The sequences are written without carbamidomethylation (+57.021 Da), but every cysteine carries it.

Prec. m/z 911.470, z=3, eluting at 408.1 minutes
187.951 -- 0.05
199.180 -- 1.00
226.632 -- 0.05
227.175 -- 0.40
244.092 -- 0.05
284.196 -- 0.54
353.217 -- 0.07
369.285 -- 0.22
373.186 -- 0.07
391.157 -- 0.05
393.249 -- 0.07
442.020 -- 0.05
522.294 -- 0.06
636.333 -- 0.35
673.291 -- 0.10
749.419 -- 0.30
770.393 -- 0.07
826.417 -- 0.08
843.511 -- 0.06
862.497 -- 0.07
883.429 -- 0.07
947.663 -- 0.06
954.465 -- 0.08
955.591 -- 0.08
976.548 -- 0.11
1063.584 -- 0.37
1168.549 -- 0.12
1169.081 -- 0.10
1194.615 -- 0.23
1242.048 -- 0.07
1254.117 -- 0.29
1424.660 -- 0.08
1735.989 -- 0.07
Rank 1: LLGLSYDHPLAQTEMSNLINEFVK
Assignment confidence: good, 90%
Calculated monoisotopic mass: 2731.3891 Da; Share of listed intensity explained: 69%; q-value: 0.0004; Residues the ladder does not order: S5-E14, F22-K24
Ions assigned:
m/z 393.249: y3
m/z 522.294: y4
m/z 636.333: y5
m/z 749.419: y6
m/z 862.497: y7
m/z 976.548: y8
m/z 1063.584: y9
m/z 1194.615: y10
m/z 1168.549: y20++
m/z 227.175: b2
m/z 284.196: b3
m/z 826.417: b15-H2O++
m/z 199.180: a2
m/z 244.092: internal NE

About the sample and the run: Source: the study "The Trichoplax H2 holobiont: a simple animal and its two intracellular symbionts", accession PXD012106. Sample: Trichoplax sp. H2. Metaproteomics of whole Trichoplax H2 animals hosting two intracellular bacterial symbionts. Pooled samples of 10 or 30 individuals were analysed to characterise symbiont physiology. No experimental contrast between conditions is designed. The peptides come from proteins digested with trypsin. MS/MS on Q Exactive, fragmentation by HCD.